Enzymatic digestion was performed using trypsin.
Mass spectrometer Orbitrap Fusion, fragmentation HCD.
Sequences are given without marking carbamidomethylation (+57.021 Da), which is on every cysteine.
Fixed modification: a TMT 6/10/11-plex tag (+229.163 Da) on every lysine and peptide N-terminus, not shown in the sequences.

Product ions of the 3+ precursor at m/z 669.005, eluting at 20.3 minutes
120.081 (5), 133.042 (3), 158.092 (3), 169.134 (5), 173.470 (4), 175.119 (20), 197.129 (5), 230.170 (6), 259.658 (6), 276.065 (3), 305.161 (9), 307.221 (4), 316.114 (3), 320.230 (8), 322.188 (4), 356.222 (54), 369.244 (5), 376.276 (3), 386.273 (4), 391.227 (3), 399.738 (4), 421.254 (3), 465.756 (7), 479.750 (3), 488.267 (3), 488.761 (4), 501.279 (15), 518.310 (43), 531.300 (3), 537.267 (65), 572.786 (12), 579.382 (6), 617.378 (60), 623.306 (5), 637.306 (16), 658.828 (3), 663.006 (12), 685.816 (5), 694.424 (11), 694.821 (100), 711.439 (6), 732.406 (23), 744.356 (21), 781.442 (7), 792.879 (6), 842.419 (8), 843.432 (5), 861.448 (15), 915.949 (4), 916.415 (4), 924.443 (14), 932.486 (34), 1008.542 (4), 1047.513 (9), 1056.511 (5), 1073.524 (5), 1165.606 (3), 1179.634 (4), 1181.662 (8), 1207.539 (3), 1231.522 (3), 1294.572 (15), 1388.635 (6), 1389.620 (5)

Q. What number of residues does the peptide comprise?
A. 15 residues.

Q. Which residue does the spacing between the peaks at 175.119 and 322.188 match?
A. The match is phenylalanine (F): gap 147.069, residue mass 147.068.

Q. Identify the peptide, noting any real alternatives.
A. RPLDSCDAEDVPVFR
Reliability: 99%
Lower-ranked matches: none

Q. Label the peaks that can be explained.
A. 120.08 = immonium F, 133.04 = immonium C(cam), 158.09 = y1-NH3+, 169.13 = int(VP-CO), 175.12 = y1+, 197.13 = int(VP), 230.17 = tag ion, 259.66 = y4++, 276.07 = int(CD), 305.16 = y2-NH3+, 316.11 = int(DAE), 322.19 = y2+, 356.22 = b4++, 386.27 = b1+, 391.23 = b5-NH3++, 399.74 = b5++, 421.25 = y3+, 479.75 = b6++, 501.28 = y4-NH3+, 518.31 = y4+, 537.27 = b7++, 572.79 = b8++, 579.38 = b3-NH3+, 617.38 = y5+, 637.31 = b9++, 663.01 = p-H2O+++, 685.82 = b10-H2O++, 694.82 = b10++, 711.44 = b4+, 732.41 = y6+, 744.36 = b11++, 781.44 = b5-NH3+, 792.88 = b12++, 842.42 = b13++, 843.43 = y7-H2O+, 861.45 = y7+, 915.95 = b14++, 932.49 = y8+, 1047.51 = y9+, 1073.52 = b7+, 1207.54 = y10+, 1294.57 = y11+, 1388.64 = b10+

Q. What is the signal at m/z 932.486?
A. m/z 932.486 represents y8+, namely the last 8 residues (AEDVPVFR), charge 1+.